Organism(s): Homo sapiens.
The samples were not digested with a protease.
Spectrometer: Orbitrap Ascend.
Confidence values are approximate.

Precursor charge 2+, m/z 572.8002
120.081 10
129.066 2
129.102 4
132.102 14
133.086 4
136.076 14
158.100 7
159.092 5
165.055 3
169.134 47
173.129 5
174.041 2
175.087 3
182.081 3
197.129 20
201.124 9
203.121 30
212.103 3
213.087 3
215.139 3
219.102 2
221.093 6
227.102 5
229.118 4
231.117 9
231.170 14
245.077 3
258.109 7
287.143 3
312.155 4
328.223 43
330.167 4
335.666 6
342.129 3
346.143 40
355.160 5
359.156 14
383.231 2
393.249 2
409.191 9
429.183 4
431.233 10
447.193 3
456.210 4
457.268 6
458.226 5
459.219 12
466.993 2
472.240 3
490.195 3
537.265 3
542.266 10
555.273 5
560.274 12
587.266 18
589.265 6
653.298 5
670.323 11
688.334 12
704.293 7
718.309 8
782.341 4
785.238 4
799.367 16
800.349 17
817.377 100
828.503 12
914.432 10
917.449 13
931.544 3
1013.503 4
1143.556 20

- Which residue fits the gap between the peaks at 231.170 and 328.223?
  The gap is 97.053, which matches proline (P), residue mass 97.053.

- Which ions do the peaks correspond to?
  817.377 b7; 169.134 internal-PV-CO; 328.223 y3; 346.143 b3; 203.121 a2; 197.129 internal-PV; 800.349 b7-NH3; 799.367 b7-H2O; 359.156 internal-TQE; 132.102 y1; 231.170 y2; 688.334 b6; 560.274 b5; 670.323 b6-H2O; 542.266 b5-H2O; 914.432 b8; 201.124 internal-DI-CO; 231.117 b2; 258.109 internal-QE; 457.268 y4; 458.226 internal-DITQ; 227.102 internal-EP; 355.160 internal-QEP; 1013.503 b9; 330.167 internal-DIT; 456.210 internal-TQEP; 229.118 internal-DI; 312.155 internal-DIT-H2O; 472.240 internal-ITQE; 215.139 internal-IT

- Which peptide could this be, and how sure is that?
  MVDITQEPVL - 0.99

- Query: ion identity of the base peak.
  m/z 817.377 is assigned as b7, that is, the first 7 residues (MVDITQE), charge 1+.